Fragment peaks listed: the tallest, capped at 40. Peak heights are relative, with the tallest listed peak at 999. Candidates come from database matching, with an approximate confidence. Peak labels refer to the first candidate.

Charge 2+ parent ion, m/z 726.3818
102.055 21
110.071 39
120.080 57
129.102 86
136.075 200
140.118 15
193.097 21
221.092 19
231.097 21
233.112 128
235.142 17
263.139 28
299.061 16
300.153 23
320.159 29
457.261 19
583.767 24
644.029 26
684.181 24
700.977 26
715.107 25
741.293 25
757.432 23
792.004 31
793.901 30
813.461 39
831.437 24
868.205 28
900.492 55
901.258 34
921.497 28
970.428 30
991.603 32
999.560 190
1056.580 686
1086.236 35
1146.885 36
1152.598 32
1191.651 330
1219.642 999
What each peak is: 233.112 y2, 1152.598 y10, 300.153 b3, 813.461 b7, 900.492 b8, 999.560 b9, 1056.580 b10, 1219.642 b11, 1191.651 a11, 193.097 internal GY-CO, 221.092 internal GY, 235.142 internal YV-CO, 263.139 internal YV, 320.159 internal VGY, 102.055 imm(E), 120.080 imm(F), 136.075 imm(Y)
ID: LGEPRFISVGYVD
Match probability: 99%
Modifications: none; Molecular formula: C67H102N16O20; Theoretical neutral mass: 1450.7456 Da; Error: +2.4 ppm; Backbone bonds with an ion: 6 of 12; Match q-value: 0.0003; Precursor neutral mass: 1450.749 Da; Order not fixed by the main ion series: L1-E3, P4-I7, V12-D13

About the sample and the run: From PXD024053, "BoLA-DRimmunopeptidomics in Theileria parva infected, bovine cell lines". Species of origin: Bos taurus. No protease digestion was performed before the peptides were measured.